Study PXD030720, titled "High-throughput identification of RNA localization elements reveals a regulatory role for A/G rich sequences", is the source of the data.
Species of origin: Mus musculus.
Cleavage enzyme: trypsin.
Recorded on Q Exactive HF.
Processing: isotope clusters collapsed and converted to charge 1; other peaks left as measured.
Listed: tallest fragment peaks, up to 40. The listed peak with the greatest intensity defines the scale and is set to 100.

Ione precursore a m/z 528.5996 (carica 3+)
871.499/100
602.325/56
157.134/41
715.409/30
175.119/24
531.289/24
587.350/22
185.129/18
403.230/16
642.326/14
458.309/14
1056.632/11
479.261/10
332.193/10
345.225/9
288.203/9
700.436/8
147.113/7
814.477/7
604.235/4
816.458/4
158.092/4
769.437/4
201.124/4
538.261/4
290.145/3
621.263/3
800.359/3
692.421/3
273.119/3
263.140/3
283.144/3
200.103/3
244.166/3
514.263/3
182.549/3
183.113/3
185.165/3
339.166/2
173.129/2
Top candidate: YGTNANFTLAQLDR
Conf.: high, 99%
Other contenders: -
Formula: C69H106N20O23 | Mass error: +1.9 ppm | Explained intensity: 35% | Cleavages seen: 8 of 13 | Residues whose order the peaks leave open: Y1-N6
Peaks accounted for:
158.09: y1-NH3
175.12: y1
273.12: y2-NH3
290.15: y2
403.23: y3
514.26: y4-NH3
531.29: y4
602.33: y5
604.24: b6-NH3
621.26: b6
715.41: y6
816.46: y7